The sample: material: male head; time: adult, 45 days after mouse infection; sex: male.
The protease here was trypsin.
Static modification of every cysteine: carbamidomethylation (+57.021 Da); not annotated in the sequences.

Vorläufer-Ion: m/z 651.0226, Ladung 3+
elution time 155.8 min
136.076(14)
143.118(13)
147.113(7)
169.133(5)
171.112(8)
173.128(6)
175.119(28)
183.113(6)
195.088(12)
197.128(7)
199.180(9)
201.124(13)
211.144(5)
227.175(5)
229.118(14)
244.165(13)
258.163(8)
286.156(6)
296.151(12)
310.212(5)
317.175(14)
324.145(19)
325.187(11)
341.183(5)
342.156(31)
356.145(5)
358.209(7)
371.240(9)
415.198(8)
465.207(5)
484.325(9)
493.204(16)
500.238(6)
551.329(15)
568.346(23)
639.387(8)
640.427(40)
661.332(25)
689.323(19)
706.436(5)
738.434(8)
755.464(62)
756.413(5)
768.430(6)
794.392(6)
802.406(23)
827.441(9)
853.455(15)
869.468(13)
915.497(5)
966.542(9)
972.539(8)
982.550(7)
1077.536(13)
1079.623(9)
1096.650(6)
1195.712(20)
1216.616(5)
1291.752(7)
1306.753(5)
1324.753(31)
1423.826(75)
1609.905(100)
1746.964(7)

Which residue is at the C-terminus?
That is arginine (R).

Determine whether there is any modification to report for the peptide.
Negative.

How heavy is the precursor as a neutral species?
1950.046 Da = 3 × (m/z − 1.00728).

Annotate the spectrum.
175.12 → y(1)
371.24 → y(3)
484.33 → y(4)
640.43 → y(5)
1096.65 → y(9)
1195.71 → y(10)
1324.75 → y(11)
1423.83 → y(12)
1609.91 → y(13)
1746.96 → y(14)
342.16 → b(3)
853.46 → y(7)-NH3
966.54 → y(8)-NH3
1079.62 → y(9)-NH3
1306.75 → y(11)-H2O
324.15 → b(3)-H2O
169.13 → internal-PV-CO
195.09 → internal-GH
197.13 → internal-PV
199.18 → internal-LI-CO
201.12 → internal-VE-CO
211.14 → internal-LP
227.18 → internal-LI
229.12 → internal-VE
286.16 → internal-WV
310.21 → internal-LPV
415.20 → internal-WVE

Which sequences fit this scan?
FGHWVEVLIDDRLPVR [near certain, 99%]

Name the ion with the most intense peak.
At m/z 1609.905 the ion is y(13), which denotes the last 13 residues (WVEVLIDDRLPVR), charge 1+.

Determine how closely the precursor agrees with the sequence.
The error is -0.8 ppm relative to the theoretical m/z of 651.0231.

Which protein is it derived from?
Calpain (P27730), residues 196 to 211; number of other genes with the same peptide: 1.

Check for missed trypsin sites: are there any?
Yes; the enzyme missed 1, after R12.